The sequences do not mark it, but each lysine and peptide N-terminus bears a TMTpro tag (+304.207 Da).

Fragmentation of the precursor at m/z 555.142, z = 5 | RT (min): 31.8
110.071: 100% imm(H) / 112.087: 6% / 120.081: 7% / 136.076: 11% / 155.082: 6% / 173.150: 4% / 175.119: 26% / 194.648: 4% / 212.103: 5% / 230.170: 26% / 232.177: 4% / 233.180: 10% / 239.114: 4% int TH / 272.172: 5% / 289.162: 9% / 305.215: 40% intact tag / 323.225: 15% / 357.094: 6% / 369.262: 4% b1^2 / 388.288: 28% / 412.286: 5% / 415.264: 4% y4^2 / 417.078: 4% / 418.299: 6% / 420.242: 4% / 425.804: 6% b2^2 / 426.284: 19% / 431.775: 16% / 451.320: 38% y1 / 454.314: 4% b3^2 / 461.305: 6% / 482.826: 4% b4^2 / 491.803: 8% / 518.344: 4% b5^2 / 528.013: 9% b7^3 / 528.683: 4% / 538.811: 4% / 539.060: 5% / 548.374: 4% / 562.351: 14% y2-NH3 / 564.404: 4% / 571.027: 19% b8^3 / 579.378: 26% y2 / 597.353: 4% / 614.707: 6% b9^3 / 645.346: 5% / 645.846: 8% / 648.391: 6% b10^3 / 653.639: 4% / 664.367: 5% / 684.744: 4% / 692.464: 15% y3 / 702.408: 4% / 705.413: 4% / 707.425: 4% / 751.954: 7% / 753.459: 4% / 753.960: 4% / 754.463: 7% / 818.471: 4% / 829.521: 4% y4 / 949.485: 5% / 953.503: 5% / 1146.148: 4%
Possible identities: {"KLGGANKEMTHLQK": "99%"}
Molecular formula: C98[13C]28H215N25[15N]8O32S | Explained intensity: 47% | Bonds covered: 12 of 13 | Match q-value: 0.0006 | From protein: Structural maintenance of chromosomes protein 1A (SMC1A, Q14683) | Protein positions: 897-910 | Order not shown by the fragments: N6-K7

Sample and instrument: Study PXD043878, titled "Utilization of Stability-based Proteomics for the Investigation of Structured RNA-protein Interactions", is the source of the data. Organism: Homo sapiens. Sample details: strain: LNCaP; material: nuclear lysate. The digestion used trypsin. Instrument: Orbitrap Exploris 480, HCD.